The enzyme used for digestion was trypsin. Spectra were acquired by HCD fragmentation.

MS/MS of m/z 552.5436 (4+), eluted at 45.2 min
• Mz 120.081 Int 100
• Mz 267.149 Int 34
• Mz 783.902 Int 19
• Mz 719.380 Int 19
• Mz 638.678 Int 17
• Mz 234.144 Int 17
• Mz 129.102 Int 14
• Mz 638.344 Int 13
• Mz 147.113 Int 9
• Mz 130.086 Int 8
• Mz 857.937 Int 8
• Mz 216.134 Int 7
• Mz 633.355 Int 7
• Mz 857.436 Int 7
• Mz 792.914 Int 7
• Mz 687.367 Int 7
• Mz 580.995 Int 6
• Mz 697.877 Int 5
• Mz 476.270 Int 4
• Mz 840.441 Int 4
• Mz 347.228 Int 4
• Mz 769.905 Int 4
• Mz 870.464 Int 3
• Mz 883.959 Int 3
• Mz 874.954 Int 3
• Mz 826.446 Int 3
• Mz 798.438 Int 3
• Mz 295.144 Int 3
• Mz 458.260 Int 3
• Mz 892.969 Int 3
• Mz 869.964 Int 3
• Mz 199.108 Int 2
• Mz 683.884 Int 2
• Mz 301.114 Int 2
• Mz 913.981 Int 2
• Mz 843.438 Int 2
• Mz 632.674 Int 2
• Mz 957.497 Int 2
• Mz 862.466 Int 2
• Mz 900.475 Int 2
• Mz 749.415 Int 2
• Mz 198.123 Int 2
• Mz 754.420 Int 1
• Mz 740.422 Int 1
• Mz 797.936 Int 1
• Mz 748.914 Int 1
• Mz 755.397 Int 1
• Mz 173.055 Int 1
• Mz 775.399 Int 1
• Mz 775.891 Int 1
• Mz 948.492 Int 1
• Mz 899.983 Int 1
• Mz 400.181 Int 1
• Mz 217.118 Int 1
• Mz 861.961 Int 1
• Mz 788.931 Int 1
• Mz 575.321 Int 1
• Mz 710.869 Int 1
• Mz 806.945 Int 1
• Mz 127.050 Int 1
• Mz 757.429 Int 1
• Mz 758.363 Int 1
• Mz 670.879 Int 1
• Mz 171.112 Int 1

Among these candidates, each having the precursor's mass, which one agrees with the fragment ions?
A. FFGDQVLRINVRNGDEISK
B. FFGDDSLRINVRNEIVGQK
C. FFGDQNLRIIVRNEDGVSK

FFGDQVLRINVRNGDEISK, choice A.

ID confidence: firm, 99%
Assignments:
y1	147.11
y2	234.14
y3	347.23
y4	476.27
y13 2+	757.43
y15 3+	581.00
y17 3+	638.34
y18 3+	687.37
b2	295.14
y1-H2O	129.10
y1-NH3	130.09
y2-H2O	216.13
y2-NH3	217.12
y4-H2O	458.26
y13-NH3 2+	748.91
y14-NH3 2+	798.44
y17-NH3 2+	948.49
b15-H2O 2+	857.44
b15-NH3 2+	857.94
a2	267.15
internal GD	173.06
internal GDQ	301.11
internal GDQV	400.18
imm(F)	120.08
y17 3+ isotope	638.68
y13-NH3 2+ isotope	749.42